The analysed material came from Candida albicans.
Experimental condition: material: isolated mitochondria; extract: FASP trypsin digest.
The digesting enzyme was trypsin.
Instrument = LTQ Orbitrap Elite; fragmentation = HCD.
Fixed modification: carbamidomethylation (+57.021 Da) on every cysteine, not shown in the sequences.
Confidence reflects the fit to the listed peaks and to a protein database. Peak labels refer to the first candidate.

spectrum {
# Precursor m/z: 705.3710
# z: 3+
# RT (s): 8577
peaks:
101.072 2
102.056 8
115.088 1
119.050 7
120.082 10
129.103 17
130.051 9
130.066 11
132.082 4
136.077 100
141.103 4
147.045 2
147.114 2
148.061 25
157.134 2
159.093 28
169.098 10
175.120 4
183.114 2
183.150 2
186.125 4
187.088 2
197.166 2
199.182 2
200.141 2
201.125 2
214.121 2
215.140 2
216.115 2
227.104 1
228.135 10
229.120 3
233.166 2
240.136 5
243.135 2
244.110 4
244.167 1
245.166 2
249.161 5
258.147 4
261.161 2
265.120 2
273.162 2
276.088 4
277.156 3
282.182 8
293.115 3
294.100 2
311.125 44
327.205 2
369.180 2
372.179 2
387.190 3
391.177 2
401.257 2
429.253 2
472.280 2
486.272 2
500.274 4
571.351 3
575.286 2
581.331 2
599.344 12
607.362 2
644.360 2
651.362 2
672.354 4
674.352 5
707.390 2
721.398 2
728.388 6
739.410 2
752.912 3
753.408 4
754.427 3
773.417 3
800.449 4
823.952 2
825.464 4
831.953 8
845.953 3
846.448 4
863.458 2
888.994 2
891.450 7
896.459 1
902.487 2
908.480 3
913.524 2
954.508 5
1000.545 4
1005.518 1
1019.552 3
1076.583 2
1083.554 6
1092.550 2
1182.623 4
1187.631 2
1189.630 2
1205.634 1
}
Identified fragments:
ion	m/z
y(1)	148.061
y(2)	311.125
b(2)	258.147
b(3)	387.190
b(4)	500.274
b(5)	599.344
b(6)	728.388
b(7)	891.450
b(8)	1019.552
b(10)	1187.631
b(13)²⁺	752.912
b(14)²⁺	845.953
b(15)²⁺	902.487
y(1)-H2O	130.051
y(2)-H2O	293.115
y(10)-H2O	1205.634
b(2)-H2O	240.136
b(3)-H2O	369.180
b(5)-H2O	581.331
a(4)	472.280
a(5)	571.351
a(7)	863.458
internal PA-CO	141.103
internal PA	169.098
internal VE-CO	201.125
internal EL-CO	215.140
internal GW-CO	216.115
internal VE	229.120
internal LF-CO	233.166
internal EL	243.135
internal GW	244.110
internal IY-CO	249.161
internal LF	261.161
internal IY	277.156
internal PAL	282.182
internal EEL	372.179
internal FGW	391.177
internal PALF	429.253
internal PALFG	486.272
internal PALFGW	672.354
Imm-E	102.056
Imm-F	120.082
Imm-Y	136.077
Imm-W	159.093
b(13)²⁺ M+1	753.408
b(14)²⁺ M+1	846.448
Interpretation: KEELVEYKPALFGWIYE
Chance of being right: 99%
Modified residues: none
Theoretical neutral mass: 2113.0772 Da
Precursor error: +6.6 ppm
Bond coverage: 12 of 16
Protein's organism: Candida albicans
Measured neutral mass: 2113.091 Da